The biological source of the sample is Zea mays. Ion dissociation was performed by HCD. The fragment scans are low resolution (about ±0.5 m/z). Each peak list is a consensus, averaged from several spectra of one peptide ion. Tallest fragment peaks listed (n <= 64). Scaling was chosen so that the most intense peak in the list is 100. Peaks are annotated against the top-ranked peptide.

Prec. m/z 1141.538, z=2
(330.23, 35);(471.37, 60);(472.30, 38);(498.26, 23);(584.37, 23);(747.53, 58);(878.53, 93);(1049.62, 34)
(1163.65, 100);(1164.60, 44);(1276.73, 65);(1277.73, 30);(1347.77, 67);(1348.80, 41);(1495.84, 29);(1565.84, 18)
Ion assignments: y5+ 471.37 | b5-H2O+ 498.26 | y7+ 747.53 | y8+ 878.53 | y11+ 1163.65 | y11+ iso1 1164.60 | y12+ 1276.73 | y12+ iso1 1277.73 | y13+ 1347.77 | y13+ iso1 1348.80 | y15+ 1565.84
Candidates, best first:
1. SVEEASNAM[+15.9949]ALDGIMFEGAPVK, probability 90%
Modifications: oxidation on M9
Bonds covered: 7 of 21
Order not shown by the fragments: S1-N7, A8-M9, D12-I14, F16-E17, G18-K22